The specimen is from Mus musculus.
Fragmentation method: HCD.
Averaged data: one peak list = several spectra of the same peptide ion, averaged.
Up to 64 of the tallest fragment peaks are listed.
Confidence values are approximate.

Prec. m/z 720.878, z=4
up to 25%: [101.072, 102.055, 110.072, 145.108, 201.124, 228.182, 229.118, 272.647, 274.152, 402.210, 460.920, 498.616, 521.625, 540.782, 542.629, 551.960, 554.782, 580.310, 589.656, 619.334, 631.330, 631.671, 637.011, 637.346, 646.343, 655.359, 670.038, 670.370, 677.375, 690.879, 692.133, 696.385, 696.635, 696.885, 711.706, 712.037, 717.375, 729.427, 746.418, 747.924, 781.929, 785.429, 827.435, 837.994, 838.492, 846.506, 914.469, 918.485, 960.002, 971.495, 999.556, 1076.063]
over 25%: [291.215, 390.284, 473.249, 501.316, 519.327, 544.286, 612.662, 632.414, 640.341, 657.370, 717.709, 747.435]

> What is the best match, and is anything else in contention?
[iTRAQ4plex]-EQAALQEGHK[iTRAQ4plex]LC[Carbamidomethyl]LS[Phospho]TVDLEVK[iTRAQ4plex] (highly likely) / [iTRAQ4plex]-EQAALQEGHK[iTRAQ4plex]LC[Carbamidomethyl]LST[Phospho]VDLEVK[iTRAQ4plex] (less likely)
The peaks do not settle the modification site.

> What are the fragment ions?
imm. Q (101.072), imm. E (102.055), imm. H (110.072), cleaved tag (145.108), int TV (201.124), int DL (229.118), b(1)+ (274.152), y(1)+ (291.215), y(2)+ (390.284), b(2)+ (402.210), b(10)+++ (460.920), b(3)+ (473.249), b(11)+++ (498.616), y(3)-H2O+ (501.316), y(3)+ (519.327), b(4)+ (544.286), b(12)+++ (551.960), b(9)++ (554.782), b(13)+++ (589.656), y(4)+ (632.414), y(13)+++ (637.346), b(5)-NH3+ (640.341), b(5)+ (657.370), b(10)++ (690.879), prec-H3PO4++++ (696.385), prec-H3PO4++++ iso1 (696.635), prec-H3PO4++++ iso2 (696.885), y(5)-H2O+ (729.427), y(5)+ (747.435), b(6)+ (785.429), b(12)++ (827.435), y(12)-H3PO4++ (837.994), y(12)-H3PO4++ iso1 (838.492), y(6)+ (846.506), b(7)+ (914.469), b(14)-H3PO4++ (918.485), b(8)+ (971.495), y(15)-H3PO4++ (999.556), b(17)-H3PO4++ (1076.063)

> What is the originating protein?
Large neutral amino acids transporter small subunit 4 (Slc43a2, Q8CGA3), residues 284 to 304.

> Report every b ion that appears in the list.
b1, b2, b3, b4, b5, b6, b7, b8, b9, b10, b11, b12 and b13.